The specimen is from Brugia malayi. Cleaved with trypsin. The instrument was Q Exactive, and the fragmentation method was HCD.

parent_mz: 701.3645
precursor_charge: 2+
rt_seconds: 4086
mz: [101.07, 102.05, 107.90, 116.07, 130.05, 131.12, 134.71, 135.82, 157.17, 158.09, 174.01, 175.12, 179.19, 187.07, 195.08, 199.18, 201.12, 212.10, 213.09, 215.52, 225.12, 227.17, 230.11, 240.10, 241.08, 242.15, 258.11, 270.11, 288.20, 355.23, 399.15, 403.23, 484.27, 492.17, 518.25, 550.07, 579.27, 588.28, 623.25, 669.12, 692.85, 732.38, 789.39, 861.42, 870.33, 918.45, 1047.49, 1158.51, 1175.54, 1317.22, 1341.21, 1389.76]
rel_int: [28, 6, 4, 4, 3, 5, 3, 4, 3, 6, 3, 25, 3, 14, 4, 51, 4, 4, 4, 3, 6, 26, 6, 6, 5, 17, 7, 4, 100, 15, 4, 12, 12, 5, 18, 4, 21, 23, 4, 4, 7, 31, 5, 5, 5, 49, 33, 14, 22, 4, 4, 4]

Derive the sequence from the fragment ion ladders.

The precursor at m/z 701.3645, charge 2+, has a neutral mass of 1400.714 Da.

The y-ion series, read from the C-terminus, with a start of 19.018 (water plus a proton):
y1 175.12: +156.10 = R
y2 288.20: +113.08 = L/I
y3 403.23: +115.03 = D
y4 518.25: +115.02 = D
y6 732.38: +214.13 = a gap that could be L/I + T
y7 861.42: +129.04 = E
y8 918.45: +57.03 = G
y9 1047.49: +129.04 = E
y10 1175.54: +128.05 = Q
Final y -> MH+: 226.18 = maybe L/I + L/I

Take a proton (1.007) as the start and read the b series from the N-terminus:
b2 227.17: +226.16 = maybe L/I + L/I
b3 355.23: +128.06 = Q
b4 484.27: +129.04 = E

Together the steps give {226.16}QEGE{214.13}DDLR, with each open stretch written as its mass. L is written for L/I.

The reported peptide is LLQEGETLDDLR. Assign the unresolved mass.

The gap of 226.16 is LL, calculated 226.168.
The gap of 214.13 is TL, calculated 214.132.
Whole peptide: calculated 1400.715 Da, measured 1400.714.

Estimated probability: 0.99
What each peak is: 101.07 (Q immonium) | 102.05 (E immonium) | 158.09 (y(1)-NH3) | 175.12 (y(1)) | 187.07 (int EG) | 199.18 (a(2)) | 227.17 (b(2)) | 230.11 (int QE-CO) | 240.10 (int QE-H2O) | 242.15 (int LQ) | 258.11 (int QE) | 288.20 (y(2)) | 355.23 (b(3)) | 403.23 (y(3)) | 484.27 (b(4)) | 518.25 (y(4)) | 579.27 (y(10)-H2O^2+) | 588.28 (y(10)^2+) | 692.85 (precursor-NH3^2+) | 732.38 (y(6)) | 861.42 (y(7)) | 918.45 (y(8)) | 1047.49 (y(9)) | 1158.51 (y(10)-NH3) | 1175.54 (y(10))